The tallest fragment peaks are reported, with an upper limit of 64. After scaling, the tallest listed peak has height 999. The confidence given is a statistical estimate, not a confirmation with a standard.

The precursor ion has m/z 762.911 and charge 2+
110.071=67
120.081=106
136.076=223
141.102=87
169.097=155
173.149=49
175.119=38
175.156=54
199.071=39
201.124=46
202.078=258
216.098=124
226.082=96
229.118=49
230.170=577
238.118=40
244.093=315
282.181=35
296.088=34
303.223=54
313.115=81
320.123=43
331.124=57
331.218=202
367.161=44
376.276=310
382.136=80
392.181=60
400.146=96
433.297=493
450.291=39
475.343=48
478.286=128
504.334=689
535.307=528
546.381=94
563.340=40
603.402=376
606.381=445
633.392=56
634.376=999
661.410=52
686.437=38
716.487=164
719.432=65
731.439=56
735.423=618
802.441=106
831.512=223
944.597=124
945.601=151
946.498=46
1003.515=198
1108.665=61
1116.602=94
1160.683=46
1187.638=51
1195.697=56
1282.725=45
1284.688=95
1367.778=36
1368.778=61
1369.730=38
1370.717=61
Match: NESSYLDLVAGK[TMT6plex] [very high, 99%]
Elemental formula: C64[13C]4H110N15[15N]O23
Share of listed intensity explained: 41%
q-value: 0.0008
Peak identities:
136.076 → imm(Y)
216.098 → a_2+
226.082 → b_2-H2O+
230.170 → cleaved tag
244.093 → b_2+
313.115 → b_3-H2O+
331.124 → b_3+
376.276 → y_1+
392.181 → int. YLD
400.146 → b_4-H2O+
433.297 → y_2+
504.334 → y_3+
603.402 → y_4+
716.487 → y_5+
831.512 → y_6+
944.597 → y_7+

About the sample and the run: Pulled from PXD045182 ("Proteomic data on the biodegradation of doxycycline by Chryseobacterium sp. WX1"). The origin of the sample is Chryseobacterium sp. P567. Sample details: strain: WX1; material: cells; time: 24 h; medium: doxycycline degradation medium. Digested with trypsin. The instrument in this experiment was Orbitrap Exploris 480; ions were fragmented by HCD.